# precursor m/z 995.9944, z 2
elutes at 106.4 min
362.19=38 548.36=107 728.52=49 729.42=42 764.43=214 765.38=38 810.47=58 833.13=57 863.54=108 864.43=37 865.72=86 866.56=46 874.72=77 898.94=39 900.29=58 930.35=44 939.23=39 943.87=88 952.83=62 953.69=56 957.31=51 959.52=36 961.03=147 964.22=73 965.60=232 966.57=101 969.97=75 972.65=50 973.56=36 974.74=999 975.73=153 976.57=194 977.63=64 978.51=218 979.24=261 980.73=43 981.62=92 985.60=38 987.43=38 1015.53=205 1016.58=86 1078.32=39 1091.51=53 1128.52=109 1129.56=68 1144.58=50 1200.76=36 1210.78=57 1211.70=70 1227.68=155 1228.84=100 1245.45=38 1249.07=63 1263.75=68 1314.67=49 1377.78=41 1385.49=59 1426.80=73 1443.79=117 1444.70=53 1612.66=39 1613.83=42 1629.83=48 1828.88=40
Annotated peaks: y(6) = 764.43 | b(9) = 1015.53 | y(8) = 976.57 | b(11) = 1227.68 | b(13) = 1443.79 | b(10) = 1128.52 | y(7) = 863.54 | y(4) = 548.36 | b(11) isotope = 1228.84 | b(9) isotope = 1016.58 | y(15)-H2O²⁺ = 865.72 | y(15)²⁺ = 874.72 | b(13)-NH3 = 1426.80 | y(11) = 1263.75 | b(10) isotope = 1129.56 | y(8) isotope = 977.63 | b(11)-NH3 = 1210.78 | y(9) = 1091.51 | b(13) isotope = 1444.70 | y(10)-H2O = 1144.58 | b(12) = 1314.67 | b(6) = 728.52 | b(14) = 1629.83 | y(12) = 1377.78 | y(16)²⁺ = 939.23 | y(3) = 362.19 | y(6) isotope = 765.38 | y(7) isotope = 864.43 | y(8)-NH3 = 959.52
Sequences that fit:
* [+43.0058]-AERTLNTADIVSEWSQK 85%
* anything else 15%
Mods: carbamylation on the N-terminus; Error: -0.7 ppm; Matched intensity: 40%; Bonds covered: 11 of 16; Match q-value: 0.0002; From protein: Tyrosine--tRNA ligase 1 (tyrS1, P22326); Protein positions: 85-101; Measured neutral mass: 1989.974 Da; Order not shown by the fragments: R3-L5, T7-A8, S15-K17

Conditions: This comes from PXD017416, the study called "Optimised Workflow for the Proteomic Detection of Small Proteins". Taxonomy: Bacillus subtilis subsp. subtilis str. 168. Recorded for this sample: strain: 168 trp+; material: cells; extract: Lys-C digest; method: LTQ Orbitrap Elite, CID. Frag. method: CID. Fragment m/z values are accurate only to about 0.5.